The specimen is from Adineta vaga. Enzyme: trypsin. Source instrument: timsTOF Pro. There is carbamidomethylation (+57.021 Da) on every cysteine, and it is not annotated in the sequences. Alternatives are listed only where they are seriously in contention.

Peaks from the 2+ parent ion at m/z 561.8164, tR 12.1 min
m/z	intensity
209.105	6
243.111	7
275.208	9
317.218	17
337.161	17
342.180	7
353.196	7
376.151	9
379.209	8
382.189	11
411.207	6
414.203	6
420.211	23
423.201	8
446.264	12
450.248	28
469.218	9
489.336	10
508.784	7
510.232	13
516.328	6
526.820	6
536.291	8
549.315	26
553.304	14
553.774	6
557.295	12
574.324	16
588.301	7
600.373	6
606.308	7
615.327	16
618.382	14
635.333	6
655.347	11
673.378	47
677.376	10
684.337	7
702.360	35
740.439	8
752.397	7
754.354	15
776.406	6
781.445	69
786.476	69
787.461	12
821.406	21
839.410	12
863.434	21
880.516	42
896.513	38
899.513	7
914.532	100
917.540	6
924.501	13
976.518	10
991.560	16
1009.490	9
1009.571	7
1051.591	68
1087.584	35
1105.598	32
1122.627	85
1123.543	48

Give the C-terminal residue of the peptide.
Residue: lysine (K).

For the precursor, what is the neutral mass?
Using (m/z − 1.00728) × 2, the mass is 1121.618 Da.

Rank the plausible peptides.
AHQLVQEGIK (almost certain)

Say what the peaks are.
b2 at 209.105, y3 at 317.218, b3 at 337.161, internal HQL at 379.209, y4 at 446.264, b4 at 450.248, b5 at 549.315, p-17^2+ at 553.304, y5-17 at 557.295, y5 at 574.324, y6 at 673.378, b6 at 677.376, y7 at 786.476, b8 at 863.434, y8-18 at 896.513, y8 at 914.532, b9 at 976.518, y9 at 1051.591, p at 1122.627
Probably co-isolated: DGIHSPFHSK, charge 2, m/z 562.78; its peaks: b4 at 423.201, b5 at 510.232, y5 at 615.327, y6 at 702.360, b7 at 754.354